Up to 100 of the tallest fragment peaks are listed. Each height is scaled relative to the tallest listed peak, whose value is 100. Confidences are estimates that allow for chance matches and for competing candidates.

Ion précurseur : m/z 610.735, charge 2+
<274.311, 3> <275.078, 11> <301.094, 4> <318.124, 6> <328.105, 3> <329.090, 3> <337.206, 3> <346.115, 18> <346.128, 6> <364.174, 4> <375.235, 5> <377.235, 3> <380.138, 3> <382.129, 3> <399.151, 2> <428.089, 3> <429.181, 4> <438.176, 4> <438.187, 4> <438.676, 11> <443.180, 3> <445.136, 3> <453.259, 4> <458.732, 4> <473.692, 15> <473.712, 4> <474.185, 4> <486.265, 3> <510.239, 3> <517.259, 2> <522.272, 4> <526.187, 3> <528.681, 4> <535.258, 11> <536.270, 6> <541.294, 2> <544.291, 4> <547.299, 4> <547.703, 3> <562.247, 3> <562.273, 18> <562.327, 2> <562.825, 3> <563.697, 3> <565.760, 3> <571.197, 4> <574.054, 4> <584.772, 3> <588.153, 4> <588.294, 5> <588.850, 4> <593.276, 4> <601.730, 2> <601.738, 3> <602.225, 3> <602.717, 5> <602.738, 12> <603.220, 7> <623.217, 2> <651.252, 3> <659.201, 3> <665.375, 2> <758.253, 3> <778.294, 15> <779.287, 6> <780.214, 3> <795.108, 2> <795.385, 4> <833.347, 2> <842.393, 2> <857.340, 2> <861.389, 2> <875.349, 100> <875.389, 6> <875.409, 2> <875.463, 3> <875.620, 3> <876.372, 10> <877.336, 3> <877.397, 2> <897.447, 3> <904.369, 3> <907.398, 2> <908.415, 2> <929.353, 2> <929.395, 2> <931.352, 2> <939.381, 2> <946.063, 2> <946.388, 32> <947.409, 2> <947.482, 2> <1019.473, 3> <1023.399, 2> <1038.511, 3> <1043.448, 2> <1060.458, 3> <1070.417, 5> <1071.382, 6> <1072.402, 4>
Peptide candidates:
1) C(+57.02)NAPY(+79.97)C(+57.02)SLR (0.99)
Intensity explained: 44%; Cleavages seen: 5 of 8; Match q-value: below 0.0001; From protein: Zinc finger HIT domain-containing protein 2 (ZNHIT2, Q9UHR6); Residues: 25-33; Species: Homo sapiens
Matched peaks:
ion	m/z
b2	275.078
a3	318.124
b3-H2O	328.105
b3-NH3	329.090
b3	346.115
y3	375.235
y6++	438.176
y7++	473.692
y4-H2O	517.259
y4	535.258
int(PY(+79.97)C(+57.02)S)	588.153
precursor-H2O++	601.730
precursor-NH3++	602.225
y5	778.294
y6-H2O	857.340
y6	875.349
y7-NH3	929.353
y7	946.388

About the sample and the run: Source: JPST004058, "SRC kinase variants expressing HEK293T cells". This sample is of Homo sapiens origin. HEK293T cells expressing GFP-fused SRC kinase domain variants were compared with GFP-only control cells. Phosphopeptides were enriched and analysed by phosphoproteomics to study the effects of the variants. Sample details: strain: HEK293T; material: cell lysate; extract: TiO2 phosphopeptide enrichment. The protease here was trypsin.